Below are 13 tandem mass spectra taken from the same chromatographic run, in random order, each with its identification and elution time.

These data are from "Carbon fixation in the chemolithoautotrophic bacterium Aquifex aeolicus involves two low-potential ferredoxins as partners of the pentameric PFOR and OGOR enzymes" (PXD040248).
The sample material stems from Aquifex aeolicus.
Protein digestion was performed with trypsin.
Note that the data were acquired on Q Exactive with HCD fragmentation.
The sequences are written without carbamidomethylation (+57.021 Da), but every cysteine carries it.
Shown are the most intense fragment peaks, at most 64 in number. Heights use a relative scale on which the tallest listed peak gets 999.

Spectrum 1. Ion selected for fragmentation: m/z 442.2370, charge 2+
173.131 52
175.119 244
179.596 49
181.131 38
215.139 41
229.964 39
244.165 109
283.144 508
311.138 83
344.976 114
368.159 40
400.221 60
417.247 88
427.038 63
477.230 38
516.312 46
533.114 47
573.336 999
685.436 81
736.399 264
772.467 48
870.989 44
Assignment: FYGVIER
Probability correct: 0.99
Close rivals: nothing close
Labelled peaks:
173.131 52 ?
175.119 244 y1
179.596 49 ?
181.131 38 ?
215.139 41 ?
229.964 39 ?
244.165 109 ?
283.144 508 a2
311.138 83 b2
344.976 114 ?
368.159 40 b3
400.221 60 y3-NH3
417.247 88 y3
427.038 63 ?
477.230 38 ?
516.312 46 y4
533.114 47 ?
573.336 999 y5
685.436 81 ?
736.399 264 y6
772.467 48 ?
870.989 44 ?
Recorded at 68.4 min

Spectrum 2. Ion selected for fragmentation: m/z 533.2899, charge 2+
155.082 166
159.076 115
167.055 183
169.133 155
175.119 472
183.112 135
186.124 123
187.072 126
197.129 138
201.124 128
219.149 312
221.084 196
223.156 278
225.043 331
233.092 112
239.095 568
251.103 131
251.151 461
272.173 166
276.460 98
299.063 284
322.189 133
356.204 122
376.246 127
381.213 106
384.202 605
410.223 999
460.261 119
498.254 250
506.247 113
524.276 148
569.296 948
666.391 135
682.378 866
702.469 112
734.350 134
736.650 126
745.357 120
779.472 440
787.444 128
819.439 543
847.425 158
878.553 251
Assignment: FVHLAWHR
Probability correct: 0.99
Close rivals: nothing close
Labelled peaks:
155.082 166 ?
159.076 115 ?
167.055 183 ?
169.133 155 ?
175.119 472 y1
183.112 135 ?
186.124 123 ?
187.072 126 ?
197.129 138 ?
201.124 128 ?
219.149 312 a2
221.084 196 ?
223.156 278 internal HL-CO
225.043 331 ?
233.092 112 ?
239.095 568 ?
251.103 131 ?
251.151 461 internal HL
272.173 166 ?
276.460 98 ?
299.063 284 ?
322.189 133 internal HLA
356.204 122 a3
376.246 127 ?
381.213 106 ?
384.202 605 b3
410.223 999 y6++
460.261 119 ?
498.254 250 y3
506.247 113 ?
524.276 148 ?
569.296 948 y4
666.391 135 ?
682.378 866 y5
702.469 112 ?
734.350 134 ?
736.650 126 ?
745.357 120 ?
779.472 440 ?
787.444 128 ?
819.439 543 y6
847.425 158 ?
878.553 251 ?
Recorded at 59.5 min

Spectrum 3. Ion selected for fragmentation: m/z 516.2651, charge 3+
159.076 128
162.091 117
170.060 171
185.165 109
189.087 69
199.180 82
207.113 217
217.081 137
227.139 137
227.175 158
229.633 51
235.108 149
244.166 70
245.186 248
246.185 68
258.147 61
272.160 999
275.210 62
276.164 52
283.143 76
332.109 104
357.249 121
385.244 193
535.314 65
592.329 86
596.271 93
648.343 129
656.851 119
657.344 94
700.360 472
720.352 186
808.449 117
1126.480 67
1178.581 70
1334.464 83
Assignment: FSEDFLKEEFKK
Probability correct: 0.99
Close rivals: nothing close
Labelled peaks:
159.076 128 ?
162.091 117 ?
170.060 171 ?
185.165 109 ?
189.087 69 ?
199.180 82 ?
207.113 217 a2
217.081 137 ?
227.139 137 ?
227.175 158 ?
229.633 51 ?
235.108 149 b2
244.166 70 ?
245.186 248 ?
246.185 68 ?
258.147 61 ?
272.160 999 ?
275.210 62 y2
276.164 52 y4++
283.143 76 ?
332.109 104 internal SED
357.249 121 ?
385.244 193 ?
535.314 65 ?
592.329 86 y9++
596.271 93 ?
648.343 129 ?
656.851 119 y10++
657.344 94 ?
700.360 472 y11++
720.352 186 ?
808.449 117 y6
1126.480 67 ?
1178.581 70 ?
1334.464 83 ?
Recorded at 90.5 min

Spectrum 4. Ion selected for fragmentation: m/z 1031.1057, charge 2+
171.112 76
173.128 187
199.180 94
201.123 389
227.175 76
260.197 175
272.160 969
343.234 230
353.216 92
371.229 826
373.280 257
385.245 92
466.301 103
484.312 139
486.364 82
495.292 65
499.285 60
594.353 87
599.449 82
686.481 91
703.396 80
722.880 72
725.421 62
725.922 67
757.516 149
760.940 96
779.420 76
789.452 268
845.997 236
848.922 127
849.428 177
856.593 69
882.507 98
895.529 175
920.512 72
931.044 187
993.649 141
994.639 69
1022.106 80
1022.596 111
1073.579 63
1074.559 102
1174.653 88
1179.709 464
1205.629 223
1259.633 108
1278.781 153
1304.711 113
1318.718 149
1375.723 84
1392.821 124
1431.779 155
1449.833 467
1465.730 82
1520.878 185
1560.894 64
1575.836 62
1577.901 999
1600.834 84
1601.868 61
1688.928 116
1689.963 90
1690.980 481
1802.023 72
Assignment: TVAVIGAGNVGEHVASLILLK
Probability correct: 0.99
Close rivals: nothing close
Labelled peaks:
171.112 76 internal VA
173.128 187 a2
199.180 94 internal LI-CO
201.123 389 b2
227.175 76 internal LI
260.197 175 y2
272.160 969 b3
343.234 230 a4
353.216 92 b4-H2O
371.229 826 b4
373.280 257 y3
385.245 92 internal ASLI
466.301 103 b5-H2O
484.312 139 b5
486.364 82 y4
495.292 65 ?
499.285 60 ?
594.353 87 b7-H2O
599.449 82 y5
686.481 91 y6
703.396 80 ?
722.880 72 b16-H2O++
725.421 62 y14++
725.922 67 y14++ isotope
757.516 149 y7
760.940 96 y15++
779.420 76 b17-H2O++
789.452 268 y16++
845.997 236 y17++
848.922 127 ?
849.428 177 ?
856.593 69 y8
882.507 98 b10
895.529 175 y18++
920.512 72 ?
931.044 187 y19++
993.649 141 y9
994.639 69 ?
1022.106 80 p-H2O++
1022.596 111 p-NH3++
1073.579 63 ?
1074.559 102 ?
1174.653 88 ?
1179.709 464 y11
1205.629 223 b13
1259.633 108 ?
1278.781 153 y12
1304.711 113 ?
1318.718 149 ?
1375.723 84 b15
1392.821 124 y13
1431.779 155 ?
1449.833 467 y14
1465.730 82 ?
1520.878 185 y15
1560.894 64 ?
1575.836 62 b17
1577.901 999 y16
1600.834 84 ?
1601.868 61 ?
1688.928 116 b18
1689.963 90 ?
1690.980 481 y17
1802.023 72 b19
Recorded at 132.7 min

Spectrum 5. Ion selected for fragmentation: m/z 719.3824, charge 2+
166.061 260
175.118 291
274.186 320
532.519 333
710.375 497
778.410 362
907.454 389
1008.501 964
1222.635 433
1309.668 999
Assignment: KSTLTEVEFEVR
Probability correct: 0.99
Close rivals: nothing close
Labelled peaks:
166.061 260 ?
175.118 291 y1
274.186 320 y2
532.519 333 ?
710.375 497 p-H2O++
778.410 362 y6
907.454 389 y7
1008.501 964 y8
1222.635 433 y10
1309.668 999 y11
Recorded at 78.8 min

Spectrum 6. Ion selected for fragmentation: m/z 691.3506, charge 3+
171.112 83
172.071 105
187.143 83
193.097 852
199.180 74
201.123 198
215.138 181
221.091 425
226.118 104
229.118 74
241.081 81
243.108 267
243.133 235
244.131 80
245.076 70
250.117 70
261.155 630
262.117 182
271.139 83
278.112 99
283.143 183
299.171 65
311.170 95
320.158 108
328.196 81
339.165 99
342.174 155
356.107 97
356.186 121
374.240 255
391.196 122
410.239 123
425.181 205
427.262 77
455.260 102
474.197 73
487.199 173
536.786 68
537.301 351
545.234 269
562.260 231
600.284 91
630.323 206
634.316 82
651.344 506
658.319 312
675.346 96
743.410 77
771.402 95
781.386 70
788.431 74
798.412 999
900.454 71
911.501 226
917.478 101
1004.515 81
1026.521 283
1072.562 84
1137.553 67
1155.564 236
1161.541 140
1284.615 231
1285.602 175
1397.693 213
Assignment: GYVGNAILEEDIFNYLNK
Probability correct: 0.99
Close rivals: nothing close
Labelled peaks:
171.112 83 ?
172.071 105 internal GN
187.143 83 ?
193.097 852 a2
199.180 74 ?
201.123 198 internal DI-CO
215.138 181 internal LE-CO
221.091 425 b2
226.118 104 ?
229.118 74 internal DI
241.081 81 ?
243.108 267 internal GNA
243.133 235 internal LE
244.131 80 y2-NH3
245.076 70 internal ED
250.117 70 internal NY-CO
261.155 630 y2
262.117 182 internal FN
271.139 83 internal VGN
278.112 99 internal NY
283.143 183 ?
299.171 65 internal NAI
311.170 95 ?
320.158 108 b3
328.196 81 ?
339.165 99 ?
342.174 155 internal VGNA
356.107 97 ?
356.186 121 ?
374.240 255 y3
391.196 122 y6-NH3++
410.239 123 ?
425.181 205 internal FNY
427.262 77 ?
455.260 102 ?
474.197 73 b5-NH3
487.199 173 internal LEED
536.786 68 ?
537.301 351 y4
545.234 269 b6-NH3
562.260 231 b6
600.284 91 ?
630.323 206 ?
634.316 82 y5-NH3
651.344 506 y5
658.319 312 b7-NH3
675.346 96 b7
743.410 77 ?
771.402 95 b8-NH3
781.386 70 y6-NH3
788.431 74 b8
798.412 999 y6
900.454 71 ?
911.501 226 y7
917.478 101 b9
1004.515 81 ?
1026.521 283 y8
1072.562 84 ?
1137.553 67 y9-H2O
1155.564 236 y9
1161.541 140 b11
1284.615 231 y10
1285.602 175 ?
1397.693 213 y11
Recorded at 141.3 min

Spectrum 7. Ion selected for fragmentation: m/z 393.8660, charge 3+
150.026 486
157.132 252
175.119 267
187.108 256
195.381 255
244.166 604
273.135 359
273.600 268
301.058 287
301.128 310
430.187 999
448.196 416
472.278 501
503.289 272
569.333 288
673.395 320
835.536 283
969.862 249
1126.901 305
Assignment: HYFYPDLPK
Probability correct: 0.99
Close rivals: nothing close
Labelled peaks:
150.026 486 ?
157.132 252 ?
175.119 267 ?
187.108 256 ?
195.381 255 ?
244.166 604 y2
273.135 359 a2
273.600 268 ?
301.058 287 ?
301.128 310 b2
430.187 999 b3-H2O
448.196 416 b3
472.278 501 y4
503.289 272 ?
569.333 288 y5
673.395 320 ?
835.536 283 ?
969.862 249 ?
1126.901 305 ?
Recorded at 81.0 min

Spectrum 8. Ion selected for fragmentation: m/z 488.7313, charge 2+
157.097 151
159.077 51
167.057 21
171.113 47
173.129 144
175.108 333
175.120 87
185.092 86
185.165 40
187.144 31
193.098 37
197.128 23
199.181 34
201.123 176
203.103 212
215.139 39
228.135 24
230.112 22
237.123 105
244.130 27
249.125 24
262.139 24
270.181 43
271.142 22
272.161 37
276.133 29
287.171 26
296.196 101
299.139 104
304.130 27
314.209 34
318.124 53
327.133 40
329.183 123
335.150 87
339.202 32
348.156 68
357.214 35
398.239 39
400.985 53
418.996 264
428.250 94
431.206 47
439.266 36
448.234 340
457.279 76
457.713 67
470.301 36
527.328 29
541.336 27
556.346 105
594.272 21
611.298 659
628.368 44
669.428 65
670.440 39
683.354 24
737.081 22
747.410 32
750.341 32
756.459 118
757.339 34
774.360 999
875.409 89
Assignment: TTYYLCR
Probability correct: 0.99
Close rivals: nothing close
Labelled peaks:
157.097 151 ?
159.077 51 ?
167.057 21 ?
171.113 47 ?
173.129 144 ?
175.108 333 a2
175.120 87 y1
185.092 86 b2-H2O
185.165 40 ?
187.144 31 ?
193.098 37 ?
197.128 23 ?
199.181 34 ?
201.123 176 ?
203.103 212 b2
215.139 39 ?
228.135 24 ?
230.112 22 ?
237.123 105 ?
244.130 27 ?
249.125 24 ?
262.139 24 ?
270.181 43 ?
271.142 22 ?
272.161 37 ?
276.133 29 ?
287.171 26 ?
296.196 101 ?
299.139 104 internal YY-CO
304.130 27 ?
314.209 34 ?
318.124 53 y2-NH3
327.133 40 internal YY
329.183 123 ?
335.150 87 y2
339.202 32 ?
348.156 68 b3-H2O
357.214 35 ?
398.239 39 ?
400.985 53 ?
418.996 264 ?
428.250 94 ?
431.206 47 y3-NH3
439.266 36 ?
448.234 340 y3
457.279 76 ?
457.713 67 ?
470.301 36 ?
527.328 29 ?
541.336 27 ?
556.346 105 ?
594.272 21 y4-NH3
611.298 659 y4
628.368 44 ?
669.428 65 ?
670.440 39 ?
683.354 24 ?
737.081 22 ?
747.410 32 ?
750.341 32 ?
756.459 118 ?
757.339 34 y5-NH3
774.360 999 y5
875.409 89 y6
Recorded at 51.0 min

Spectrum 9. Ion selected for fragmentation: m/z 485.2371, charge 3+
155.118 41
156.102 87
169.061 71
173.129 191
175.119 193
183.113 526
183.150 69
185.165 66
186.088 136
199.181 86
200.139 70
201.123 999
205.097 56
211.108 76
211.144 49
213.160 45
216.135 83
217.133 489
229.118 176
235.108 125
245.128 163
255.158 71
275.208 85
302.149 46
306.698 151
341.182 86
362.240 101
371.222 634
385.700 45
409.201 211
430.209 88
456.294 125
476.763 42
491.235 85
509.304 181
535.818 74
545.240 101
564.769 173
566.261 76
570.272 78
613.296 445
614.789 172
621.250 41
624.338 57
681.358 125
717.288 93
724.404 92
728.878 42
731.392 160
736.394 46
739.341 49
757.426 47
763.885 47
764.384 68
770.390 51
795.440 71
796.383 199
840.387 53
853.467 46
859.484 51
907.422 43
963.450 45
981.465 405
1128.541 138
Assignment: EVPFGQDGDFSKK
Probability correct: 0.99
Close rivals: nothing close
Labelled peaks:
155.118 41 ?
156.102 87 ?
169.061 71 ?
173.129 191 ?
175.119 193 ?
183.113 526 ?
183.150 69 ?
185.165 66 ?
186.088 136 ?
199.181 86 ?
200.139 70 ?
201.123 999 a2
205.097 56 ?
211.108 76 b2-H2O
211.144 49 ?
213.160 45 ?
216.135 83 ?
217.133 489 ?
229.118 176 b2
235.108 125 ?
245.128 163 ?
255.158 71 y4++
275.208 85 y2
302.149 46 internal PFG
306.698 151 ?
341.182 86 y6++
362.240 101 y3
371.222 634 ?
385.700 45 ?
409.201 211 y11+++
430.209 88 internal PFGQ
456.294 125 ?
476.763 42 ?
491.235 85 y9++
509.304 181 y4
535.818 74 ?
545.240 101 ?
564.769 173 y10++
566.261 76 ?
570.272 78 ?
613.296 445 y11++
614.789 172 ?
621.250 41 ?
624.338 57 y5
681.358 125 y6
717.288 93 ?
724.404 92 ?
728.878 42 ?
731.392 160 ?
736.394 46 ?
739.341 49 ?
757.426 47 ?
763.885 47 ?
764.384 68 ?
770.390 51 ?
795.440 71 ?
796.383 199 y7
840.387 53 ?
853.467 46 ?
859.484 51 ?
907.422 43 y8-NH3
963.450 45 y9-H2O
981.465 405 y9
1128.541 138 y10
Recorded at 64.3 min

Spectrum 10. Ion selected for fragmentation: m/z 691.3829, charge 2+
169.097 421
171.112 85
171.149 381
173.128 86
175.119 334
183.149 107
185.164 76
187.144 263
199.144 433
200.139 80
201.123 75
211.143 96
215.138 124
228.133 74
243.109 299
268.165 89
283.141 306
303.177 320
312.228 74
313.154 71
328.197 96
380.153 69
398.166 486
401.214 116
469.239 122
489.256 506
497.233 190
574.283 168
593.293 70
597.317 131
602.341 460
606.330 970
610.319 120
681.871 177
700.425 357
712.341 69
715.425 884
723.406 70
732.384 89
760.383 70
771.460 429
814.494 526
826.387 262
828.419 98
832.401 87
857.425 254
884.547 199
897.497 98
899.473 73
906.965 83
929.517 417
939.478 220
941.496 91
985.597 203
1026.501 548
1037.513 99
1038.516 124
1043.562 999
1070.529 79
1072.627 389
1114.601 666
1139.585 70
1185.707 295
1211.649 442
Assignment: GLPANDVLLWGAR
Probability correct: 0.99
Close rivals: nothing close
Labelled peaks:
169.097 421 internal PA
171.112 85 b2
171.149 381 ?
173.128 86 ?
175.119 334 y1
183.149 107 internal LP-CO
185.164 76 ?
187.144 263 ?
199.144 433 ?
200.139 80 ?
201.123 75 ?
211.143 96 internal LP
215.138 124 ?
228.133 74 ?
243.109 299 ?
268.165 89 b3
283.141 306 internal PAN
303.177 320 y3
312.228 74 ?
313.154 71 ?
328.197 96 ?
380.153 69 ?
398.166 486 internal PAND
401.214 116 ?
469.239 122 ?
489.256 506 y4
497.233 190 internal PANDV
574.283 168 ?
593.293 70 ?
597.317 131 ?
602.341 460 y5
606.330 970 y11++
610.319 120 internal PANDVL
681.871 177 ?
700.425 357 ?
712.341 69 ?
715.425 884 y6
723.406 70 ?
732.384 89 ?
760.383 70 ?
771.460 429 ?
814.494 526 y7
826.387 262 ?
828.419 98 ?
832.401 87 ?
857.425 254 ?
884.547 199 ?
897.497 98 ?
899.473 73 ?
906.965 83 ?
929.517 417 y8
939.478 220 ?
941.496 91 ?
985.597 203 ?
1026.501 548 ?
1037.513 99 ?
1038.516 124 ?
1043.562 999 y9
1070.529 79 ?
1072.627 389 ?
1114.601 666 y10
1139.585 70 ?
1185.707 295 ?
1211.649 442 y11
Recorded at 126.7 min

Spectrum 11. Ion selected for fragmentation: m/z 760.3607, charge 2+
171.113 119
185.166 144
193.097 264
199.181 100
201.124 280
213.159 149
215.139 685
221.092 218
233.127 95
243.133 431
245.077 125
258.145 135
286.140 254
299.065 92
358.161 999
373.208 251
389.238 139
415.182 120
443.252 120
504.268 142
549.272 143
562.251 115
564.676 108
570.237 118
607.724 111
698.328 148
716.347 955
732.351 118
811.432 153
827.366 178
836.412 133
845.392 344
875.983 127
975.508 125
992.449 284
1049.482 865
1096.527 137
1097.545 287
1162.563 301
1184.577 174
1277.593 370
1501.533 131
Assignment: LEDLGFEPDDLEK
Probability correct: 0.99
Close rivals: nothing close
Labelled peaks:
171.113 119 internal LG
185.166 144 ?
193.097 264 ?
199.181 100 ?
201.124 280 ?
213.159 149 ?
215.139 685 a2
221.092 218 ?
233.127 95 ?
243.133 431 b2
245.077 125 internal ED
258.145 135 y2-H2O
286.140 254 internal DLG
299.065 92 ?
358.161 999 b3
373.208 251 ?
389.238 139 y3
415.182 120 internal EDLG
443.252 120 ?
504.268 142 y4
549.272 143 ?
562.251 115 ?
564.676 108 ?
570.237 118 internal PDDLE
607.724 111 ?
698.328 148 y6-H2O
716.347 955 y6
732.351 118 ?
811.432 153 ?
827.366 178 ?
836.412 133 ?
845.392 344 y7
875.983 127 ?
975.508 125 ?
992.449 284 y8
1049.482 865 y9
1096.527 137 ?
1097.545 287 ?
1162.563 301 y10
1184.577 174 ?
1277.593 370 y11
1501.533 131 ?
Recorded at 119.6 min

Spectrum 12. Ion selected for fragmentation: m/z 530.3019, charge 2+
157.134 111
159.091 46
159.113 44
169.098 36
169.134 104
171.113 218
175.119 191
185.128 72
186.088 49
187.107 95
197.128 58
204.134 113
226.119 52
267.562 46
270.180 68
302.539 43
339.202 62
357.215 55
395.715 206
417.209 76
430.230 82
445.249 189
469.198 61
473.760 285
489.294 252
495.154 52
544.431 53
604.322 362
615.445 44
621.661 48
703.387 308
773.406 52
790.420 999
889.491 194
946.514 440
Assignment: LGVSVDWKR
Probability correct: 0.99
Close rivals: nothing close
Labelled peaks:
157.134 111 ?
159.091 46 Imm-W
159.113 44 internal VS-CO
169.098 36 internal VS-H2O
169.134 104 ?
171.113 218 b2
175.119 191 y1
185.128 72 ?
186.088 49 ?
187.107 95 internal VS
197.128 58 ?
204.134 113 ?
226.119 52 ?
267.562 46 ?
270.180 68 b3
302.539 43 ?
339.202 62 b4-H2O
357.215 55 b4
395.715 206 y6++
417.209 76 ?
430.230 82 ?
445.249 189 y7++
469.198 61 ?
473.760 285 y8++
489.294 252 y3
495.154 52 ?
544.431 53 ?
604.322 362 y4
615.445 44 ?
621.661 48 ?
703.387 308 y5
773.406 52 ?
790.420 999 y6
889.491 194 y7
946.514 440 y8
Recorded at 68.7 min

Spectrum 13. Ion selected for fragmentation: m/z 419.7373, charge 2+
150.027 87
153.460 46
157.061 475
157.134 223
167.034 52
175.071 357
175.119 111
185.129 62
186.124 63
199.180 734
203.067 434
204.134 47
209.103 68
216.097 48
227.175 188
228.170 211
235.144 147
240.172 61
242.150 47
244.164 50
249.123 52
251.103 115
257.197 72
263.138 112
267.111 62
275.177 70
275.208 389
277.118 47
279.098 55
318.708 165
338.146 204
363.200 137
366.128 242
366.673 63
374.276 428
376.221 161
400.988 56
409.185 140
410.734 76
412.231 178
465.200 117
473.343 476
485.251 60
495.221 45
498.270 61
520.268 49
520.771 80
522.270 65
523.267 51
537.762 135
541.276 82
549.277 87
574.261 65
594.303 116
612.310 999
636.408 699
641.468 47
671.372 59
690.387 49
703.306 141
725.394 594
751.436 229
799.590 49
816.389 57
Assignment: SDYVVKK
Probability correct: 0.99
Close rivals: nothing close
Labelled peaks:
150.027 87 ?
153.460 46 ?
157.061 475 ?
157.134 223 ?
167.034 52 ?
175.071 357 a2
175.119 111 ?
185.129 62 ?
186.124 63 ?
199.180 734 ?
203.067 434 b2
204.134 47 ?
209.103 68 ?
216.097 48 ?
227.175 188 ?
228.170 211 ?
235.144 147 ?
240.172 61 ?
242.150 47 ?
244.164 50 ?
249.123 52 ?
251.103 115 ?
257.197 72 y2-H2O
263.138 112 ?
267.111 62 ?
275.177 70 ?
275.208 389 y2
277.118 47 ?
279.098 55 ?
318.708 165 y5++
338.146 204 ?
363.200 137 ?
366.128 242 b3
366.673 63 ?
374.276 428 y3
376.221 161 y6++
400.988 56 ?
409.185 140 ?
410.734 76 p-H2O++
412.231 178 ?
465.200 117 b4
473.343 476 y4
485.251 60 ?
495.221 45 ?
498.270 61 ?
520.268 49 ?
520.771 80 ?
522.270 65 ?
523.267 51 ?
537.762 135 ?
541.276 82 ?
549.277 87 ?
574.261 65 ?
594.303 116 ?
612.310 999 ?
636.408 699 y5
641.468 47 ?
671.372 59 ?
690.387 49 ?
703.306 141 ?
725.394 594 ?
751.436 229 y6
799.590 49 ?
816.389 57 ?
Recorded at 11.9 min